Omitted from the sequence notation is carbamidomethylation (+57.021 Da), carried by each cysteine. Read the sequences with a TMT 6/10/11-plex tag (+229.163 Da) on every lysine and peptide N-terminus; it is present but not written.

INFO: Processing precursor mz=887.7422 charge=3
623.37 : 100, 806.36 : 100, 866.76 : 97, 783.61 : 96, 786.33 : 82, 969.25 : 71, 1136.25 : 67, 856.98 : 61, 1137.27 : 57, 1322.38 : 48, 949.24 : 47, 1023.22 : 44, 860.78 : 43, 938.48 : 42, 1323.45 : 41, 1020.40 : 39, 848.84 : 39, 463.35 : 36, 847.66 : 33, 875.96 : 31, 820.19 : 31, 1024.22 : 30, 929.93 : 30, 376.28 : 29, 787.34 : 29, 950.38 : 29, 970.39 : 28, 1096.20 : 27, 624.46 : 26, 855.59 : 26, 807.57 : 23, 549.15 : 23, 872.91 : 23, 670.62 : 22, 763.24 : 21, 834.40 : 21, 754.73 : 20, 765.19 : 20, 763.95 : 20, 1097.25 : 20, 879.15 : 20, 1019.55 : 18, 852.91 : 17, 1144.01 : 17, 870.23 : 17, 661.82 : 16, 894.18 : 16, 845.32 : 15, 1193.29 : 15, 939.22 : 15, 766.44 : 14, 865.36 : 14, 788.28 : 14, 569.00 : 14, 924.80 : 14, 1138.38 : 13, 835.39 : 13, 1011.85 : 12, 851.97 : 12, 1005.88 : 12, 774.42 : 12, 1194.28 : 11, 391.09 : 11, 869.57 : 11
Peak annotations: 376.28 y1 | 463.35 y2 | 623.37 y3 | 786.33 y4 | 949.24 y5 | 1096.20 y6 | 763.24 y10 2+ | 820.19 y11 2+ | 549.15 b3 | 765.19 b5 | 894.18 b6 | 1023.22 b7 | 1136.25 b8 | 1193.29 b9 | 1322.38 b10 | 661.82 b10 2+ | 783.61 b12 2+ | 856.98 b13 2+ | 938.48 b14 2+ | 1020.40 b15 2+ | 774.42 b12-H2O 2+ | 624.46 y3 iso1 | 787.34 y4 iso1 | 950.38 y5 iso1 | 1024.22 b7 iso1 | 1097.25 y6 iso1 | 1137.27 b8 iso1 | 1194.28 b9 iso1 | 1323.45 b10 iso1
Suggested sequence: AFTSEEELGENEM(+15.99)YYCSK
Assignment confidence: 99%
Also possible: none found
Molecular formula: C109[13C]8H175N23[15N]2O41S2
Monoisotopic mass: 2660.2028 Da
Precursor error: +0.7 ppm
Matched intensity: 55%
Source protein: Ubiquitin carboxyl-terminal hydrolase 32 (USP32, Q8NFA0)
Residues: 1241-1258
Protein's organism: Homo sapiens
Precursor neutral mass: 2660.205 Da
Order not shown by the fragments: A1-T3, S4-E5, N11-E12

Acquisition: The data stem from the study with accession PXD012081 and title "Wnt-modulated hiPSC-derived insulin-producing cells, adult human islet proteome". The sample derives from Homo sapiens. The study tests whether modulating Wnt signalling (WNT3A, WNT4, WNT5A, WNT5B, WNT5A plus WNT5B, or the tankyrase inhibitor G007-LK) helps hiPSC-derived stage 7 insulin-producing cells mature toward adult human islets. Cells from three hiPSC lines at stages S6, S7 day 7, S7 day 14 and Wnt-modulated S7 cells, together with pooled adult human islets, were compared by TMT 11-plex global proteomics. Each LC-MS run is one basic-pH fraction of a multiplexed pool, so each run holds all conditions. Recorded for this sample: run type: fraction series; material: hiPSC-derived pancreatic endocrine cells and adult pancreatic islets (mixed in TMT pool); extract: basic pH reversed-phase peptide fraction. Digest: trypsin. MS/MS on Orbitrap Fusion, fragmentation by CID. Low-resolution MS/MS; allow 0.5 m/z on fragment masses.